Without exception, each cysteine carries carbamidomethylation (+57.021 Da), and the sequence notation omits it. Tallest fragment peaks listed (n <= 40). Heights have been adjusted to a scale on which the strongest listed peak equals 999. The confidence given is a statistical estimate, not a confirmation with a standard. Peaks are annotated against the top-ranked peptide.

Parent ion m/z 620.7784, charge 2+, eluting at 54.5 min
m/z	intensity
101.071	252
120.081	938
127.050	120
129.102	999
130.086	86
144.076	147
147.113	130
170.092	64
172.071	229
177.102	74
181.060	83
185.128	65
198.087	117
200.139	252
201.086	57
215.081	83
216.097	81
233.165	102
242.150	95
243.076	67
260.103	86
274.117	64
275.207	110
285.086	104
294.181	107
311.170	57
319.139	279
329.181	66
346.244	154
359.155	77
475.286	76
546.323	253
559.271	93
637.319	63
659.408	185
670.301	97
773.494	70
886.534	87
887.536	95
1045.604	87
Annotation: 101.071 = imm. Q, 120.081 = imm. F, 129.102 = y(1)-H2O, 130.086 = y(1)-NH3, 147.113 = y(1), 198.087 = b(2)-CH4SO, 294.181 = y(2), 637.319 = y(5)
Candidate peptides:
* NM(+15.99)QDVVEDFK [probable]
Error: -1.5 ppm; Explained intensity: 43%; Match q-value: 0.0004
Likely co-fragmented peptide: NGFIQSLKDDPSQSANLLAEAKK [z=4] - 172.071 = b(2), 275.207 = y(2), 319.139 = b(3), 346.244 = y(3), 475.286 = y(4), 546.323 = y(5), 659.408 = y(6), 886.534 = y(8)

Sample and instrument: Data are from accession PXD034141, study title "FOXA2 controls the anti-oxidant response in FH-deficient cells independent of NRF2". The analysed material came from Mus musculus. Experimental condition: strain: Fh1-/- clone 1 cell line; material: cells; genotype: Fh1 knockout; time: 48 hours culture; extract: RIME immunoprecipitation, on-bead tryptic digest. Proteins were proteolysed with trypsin. MS2 spectra: HCD, acquired on Q Exactive HF.